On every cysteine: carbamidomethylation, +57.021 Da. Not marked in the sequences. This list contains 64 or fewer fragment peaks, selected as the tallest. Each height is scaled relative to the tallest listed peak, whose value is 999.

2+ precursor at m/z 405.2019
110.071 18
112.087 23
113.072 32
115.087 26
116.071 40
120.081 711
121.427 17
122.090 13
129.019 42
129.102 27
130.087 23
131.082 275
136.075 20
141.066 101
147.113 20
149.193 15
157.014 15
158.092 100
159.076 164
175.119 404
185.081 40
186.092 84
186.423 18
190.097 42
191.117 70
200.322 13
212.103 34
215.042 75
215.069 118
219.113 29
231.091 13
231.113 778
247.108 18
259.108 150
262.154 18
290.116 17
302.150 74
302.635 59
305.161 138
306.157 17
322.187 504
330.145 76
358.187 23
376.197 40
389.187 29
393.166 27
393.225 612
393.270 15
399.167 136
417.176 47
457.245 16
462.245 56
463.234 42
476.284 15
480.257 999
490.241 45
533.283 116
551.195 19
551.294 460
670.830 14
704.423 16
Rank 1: [Gln->pyro-Glu]-QFASAFR (prob. 98%)
Formula: C38H52N10O10 | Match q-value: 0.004 | Precursor neutral mass: 808.389 Da | Order not fixed by the main ion series: Q1-F2
Identified fragments:
y1: 175.119
y2: 322.187
y3: 393.225
y4: 480.257
y5: 551.294
b2: 259.108
b3: 330.145
b4: 417.176
y1-NH3: 158.092
y2-NH3: 305.161
y3-NH3: 376.197
y4-H2O: 462.245
y4-NH3: 463.234
y5-H2O: 533.283
b4-H2O: 399.167
a2: 231.113
a3: 302.150
int(AS-CO): 131.082
int(AS-H2O): 141.066
int(AS): 159.076
int(FA-CO): 191.117
int(FA): 219.113
Imm-R-NH3: 112.087
Imm-F: 120.081

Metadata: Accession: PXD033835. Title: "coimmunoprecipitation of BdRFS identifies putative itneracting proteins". Organism of origin: Brachypodium distachyon. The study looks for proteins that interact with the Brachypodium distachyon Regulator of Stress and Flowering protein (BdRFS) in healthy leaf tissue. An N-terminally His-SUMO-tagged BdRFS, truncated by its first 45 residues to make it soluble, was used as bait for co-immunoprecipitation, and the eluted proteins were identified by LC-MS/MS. Conditions of this sample: material: leaf; health: healthy; extract: co-immunoprecipitation eluate, in-gel trypsin digest. The proteins underwent trypsin digestion. Measured on Q Exactive HF (HCD).